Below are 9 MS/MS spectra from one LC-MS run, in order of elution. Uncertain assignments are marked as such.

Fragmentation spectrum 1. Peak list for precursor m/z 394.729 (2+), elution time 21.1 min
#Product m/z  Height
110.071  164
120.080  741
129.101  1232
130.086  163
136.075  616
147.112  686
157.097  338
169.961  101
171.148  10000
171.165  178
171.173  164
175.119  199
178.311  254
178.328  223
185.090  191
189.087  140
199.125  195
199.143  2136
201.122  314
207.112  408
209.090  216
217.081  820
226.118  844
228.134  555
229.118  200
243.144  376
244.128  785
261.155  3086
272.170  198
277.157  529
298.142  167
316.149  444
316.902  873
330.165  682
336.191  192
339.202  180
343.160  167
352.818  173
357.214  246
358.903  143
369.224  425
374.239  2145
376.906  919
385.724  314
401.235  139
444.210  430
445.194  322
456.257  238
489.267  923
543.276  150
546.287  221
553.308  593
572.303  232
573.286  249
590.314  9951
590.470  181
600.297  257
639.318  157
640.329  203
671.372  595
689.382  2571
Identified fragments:
a2: 171.15
y5: 590.31
y2: 261.16
y6: 689.38
y3: 374.24
b2: 199.14
y1-H2O: 129.10
y4: 489.27
int(TD): 217.08
y2-NH3: 244.13
y1: 147.11
int(TDI): 330.17
y6-H2O: 671.37
int(IN): 228.13
int(VTD): 316.15
int(TDIN): 444.21
y2-H2O: 243.14
int(VT): 201.12
prec-H2O++: 385.72
y5-NH3: 573.29
y3-NH3: 357.21
y5-H2O: 572.30
int(DI): 229.12
y6-H2O++: 336.19
int(VTD-H2O): 298.14
int(DIN): 343.16
y1-NH3: 130.09
int(TD-CO): 189.09
Assignment: VVTDINK
Probability: 0.98

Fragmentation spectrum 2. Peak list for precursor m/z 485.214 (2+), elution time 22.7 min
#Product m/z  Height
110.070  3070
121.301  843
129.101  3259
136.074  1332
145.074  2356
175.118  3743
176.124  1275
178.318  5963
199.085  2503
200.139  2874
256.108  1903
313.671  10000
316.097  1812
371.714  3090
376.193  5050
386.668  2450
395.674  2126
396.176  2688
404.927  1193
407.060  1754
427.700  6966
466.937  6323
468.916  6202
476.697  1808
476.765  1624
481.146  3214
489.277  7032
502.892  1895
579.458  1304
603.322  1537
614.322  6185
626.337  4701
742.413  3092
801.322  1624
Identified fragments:
y5++: 313.67
y4: 489.28
y6++: 427.70
y3: 376.19
y5: 626.34
y1: 175.12
b3: 481.15
imm H: 110.07
a2: 316.10
prec-NH3++: 476.70
Assignment: DC(nem)HLSNR
Probability: 0.90

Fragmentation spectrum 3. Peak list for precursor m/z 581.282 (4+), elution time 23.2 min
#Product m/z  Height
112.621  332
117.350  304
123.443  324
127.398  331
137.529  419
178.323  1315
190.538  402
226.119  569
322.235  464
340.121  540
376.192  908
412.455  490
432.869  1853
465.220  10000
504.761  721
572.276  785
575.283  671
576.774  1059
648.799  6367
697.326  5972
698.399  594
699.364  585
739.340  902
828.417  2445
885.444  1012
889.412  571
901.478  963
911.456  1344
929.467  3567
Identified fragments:
y15+++: 465.22
y14++: 648.80
y15++: 697.33
b9: 929.47
b8: 828.42
y14+++: 432.87
b9-H2O: 911.46
prec-H2O++++: 576.77
a9: 901.48
y4: 376.19
y7: 739.34
b10-H2O++: 504.76
int(PGA): 226.12
Assignment: LRTPSSGETPPGAASSSPHEGGSR
Probability: 0.60

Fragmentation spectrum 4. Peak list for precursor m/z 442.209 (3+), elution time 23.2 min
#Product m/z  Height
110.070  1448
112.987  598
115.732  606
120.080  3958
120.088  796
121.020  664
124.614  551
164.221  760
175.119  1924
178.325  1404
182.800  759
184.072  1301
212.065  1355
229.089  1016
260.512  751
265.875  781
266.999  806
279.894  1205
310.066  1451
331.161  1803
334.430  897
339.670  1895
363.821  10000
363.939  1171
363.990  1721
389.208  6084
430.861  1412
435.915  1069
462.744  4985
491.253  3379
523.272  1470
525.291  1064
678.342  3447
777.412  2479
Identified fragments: nothing assigned
Assignment: not identified

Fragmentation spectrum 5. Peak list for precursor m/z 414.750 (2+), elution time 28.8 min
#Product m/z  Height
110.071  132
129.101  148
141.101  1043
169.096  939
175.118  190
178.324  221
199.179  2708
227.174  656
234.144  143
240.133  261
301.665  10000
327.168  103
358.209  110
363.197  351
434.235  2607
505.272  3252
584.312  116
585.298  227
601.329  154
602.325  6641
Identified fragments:
y6++: 301.67
y6: 602.33
y5: 505.27
a2: 199.18
y4: 434.24
int(PA-CO): 141.10
int(PA): 169.10
b2: 227.17
y3: 363.20
int(PAA): 240.13
y6-NH3: 585.30
y1: 175.12
y6-H2O: 584.31
y7++: 358.21
int(PAAS): 327.17
Assignment: LLPAASTR
Probability: 0.98

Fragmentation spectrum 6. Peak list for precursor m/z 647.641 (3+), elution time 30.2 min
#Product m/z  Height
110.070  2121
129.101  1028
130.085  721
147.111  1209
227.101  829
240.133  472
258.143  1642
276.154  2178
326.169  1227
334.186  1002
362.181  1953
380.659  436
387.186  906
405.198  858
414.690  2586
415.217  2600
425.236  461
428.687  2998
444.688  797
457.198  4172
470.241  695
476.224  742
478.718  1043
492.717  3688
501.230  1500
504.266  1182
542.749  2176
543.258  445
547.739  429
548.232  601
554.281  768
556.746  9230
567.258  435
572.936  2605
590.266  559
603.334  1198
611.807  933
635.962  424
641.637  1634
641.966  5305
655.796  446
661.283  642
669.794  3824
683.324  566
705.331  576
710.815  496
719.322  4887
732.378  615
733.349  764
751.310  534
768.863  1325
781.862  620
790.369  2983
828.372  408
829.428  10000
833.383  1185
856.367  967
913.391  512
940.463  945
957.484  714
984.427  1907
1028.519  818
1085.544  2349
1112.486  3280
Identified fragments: nothing assigned
Assignment: none found

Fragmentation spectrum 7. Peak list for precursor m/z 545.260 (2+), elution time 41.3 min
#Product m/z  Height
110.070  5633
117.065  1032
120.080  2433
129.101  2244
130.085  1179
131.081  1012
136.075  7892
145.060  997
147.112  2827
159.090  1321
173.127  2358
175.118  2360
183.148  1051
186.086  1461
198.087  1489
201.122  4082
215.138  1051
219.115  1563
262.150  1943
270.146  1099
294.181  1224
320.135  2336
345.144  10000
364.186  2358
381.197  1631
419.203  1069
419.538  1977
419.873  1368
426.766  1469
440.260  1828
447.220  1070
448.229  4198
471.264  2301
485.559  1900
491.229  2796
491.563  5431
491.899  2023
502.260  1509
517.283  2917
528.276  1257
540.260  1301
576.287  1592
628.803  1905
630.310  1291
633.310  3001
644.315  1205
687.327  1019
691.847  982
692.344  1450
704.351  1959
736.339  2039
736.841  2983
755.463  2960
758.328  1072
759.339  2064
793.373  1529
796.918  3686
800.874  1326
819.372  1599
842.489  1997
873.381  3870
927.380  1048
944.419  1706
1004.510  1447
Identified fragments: nothing assigned
Assignment: none found

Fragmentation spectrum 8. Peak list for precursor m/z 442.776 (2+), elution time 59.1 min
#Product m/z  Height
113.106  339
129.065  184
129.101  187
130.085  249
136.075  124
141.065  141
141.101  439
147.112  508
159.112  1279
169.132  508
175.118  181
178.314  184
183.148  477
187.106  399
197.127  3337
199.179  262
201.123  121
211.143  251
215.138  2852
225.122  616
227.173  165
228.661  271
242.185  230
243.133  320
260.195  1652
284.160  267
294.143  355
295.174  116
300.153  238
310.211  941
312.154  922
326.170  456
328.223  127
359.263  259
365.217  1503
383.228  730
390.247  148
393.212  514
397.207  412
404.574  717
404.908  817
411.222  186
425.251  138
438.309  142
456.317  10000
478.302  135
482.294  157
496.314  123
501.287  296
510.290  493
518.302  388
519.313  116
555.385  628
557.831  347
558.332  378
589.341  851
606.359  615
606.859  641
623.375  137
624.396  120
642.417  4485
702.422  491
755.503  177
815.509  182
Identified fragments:
y4: 456.32
y6: 642.42
int(VP): 197.13
a2: 215.14
y2: 260.20
int(SV-CO): 159.11
int(PVL): 310.21
b3-H2O: 312.15
int(SVPV): 383.23
y5: 555.39
b2-H2O: 225.12
y1: 147.11
int(VP-CO): 169.13
int(SV): 187.11
b2: 243.13
y4++: 228.66
int(SVP): 284.16
y3: 359.26
y1-NH3: 130.09
y2-H2O: 242.19
y1-H2O: 129.10
b4-H2O: 411.22
y7: 755.50
int(LS): 201.12
Assignment: ELSVPVLK
Probability: 0.99

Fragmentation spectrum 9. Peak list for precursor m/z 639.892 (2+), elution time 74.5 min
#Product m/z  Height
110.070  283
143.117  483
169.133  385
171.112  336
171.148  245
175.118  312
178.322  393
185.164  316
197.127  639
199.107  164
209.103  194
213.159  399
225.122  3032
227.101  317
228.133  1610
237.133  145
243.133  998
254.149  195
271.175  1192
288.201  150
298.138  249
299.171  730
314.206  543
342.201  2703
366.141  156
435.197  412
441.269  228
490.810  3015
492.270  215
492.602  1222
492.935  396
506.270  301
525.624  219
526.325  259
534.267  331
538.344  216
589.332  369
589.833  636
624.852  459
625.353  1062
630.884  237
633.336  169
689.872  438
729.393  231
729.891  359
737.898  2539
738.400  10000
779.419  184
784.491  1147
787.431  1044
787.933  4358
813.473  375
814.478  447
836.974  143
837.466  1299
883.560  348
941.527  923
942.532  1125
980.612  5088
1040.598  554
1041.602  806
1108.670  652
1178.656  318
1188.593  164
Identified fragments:
y10: 980.61
y10++: 490.81
b3: 228.13
a4: 271.18
y8: 784.49
b4: 299.17
y12: 1108.67
int(SIL): 314.21
a2: 143.12
y9: 883.56
b2: 171.11
y11++: 526.33
prec-H2O++: 630.88
int(PVG): 254.15
Assignment: GLGAPVGSILLGPK
Probability: 0.75

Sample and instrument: Organisms in this study: Yarrowia lipolytica and Rhodotorula toruloides. The study tests whether lipid accumulation in nitrogen- or phosphorus-limited oleaginous yeasts comes from higher lipid biosynthetic flux or from less dilution by growth, using 13C-glucose tracing and quantitative proteomics in Rhodotorula toruloides and Yarrowia lipolytica. These runs are label-free, absolute-quantification proteomics of R. toruloides lysate spiked with the UPS2 standard and fractionated by reverse-phase HPLC. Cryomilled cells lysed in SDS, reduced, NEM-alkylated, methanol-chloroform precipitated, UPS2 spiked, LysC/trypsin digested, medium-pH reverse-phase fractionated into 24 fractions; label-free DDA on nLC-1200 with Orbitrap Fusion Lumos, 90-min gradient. Sample details: strain: IFO0880; material: cells; method: label-free data-dependent acquisition, Orbitrap Fusion Lumos. For digestion, trypsin was used. Spectra were acquired by HCD fragmentation.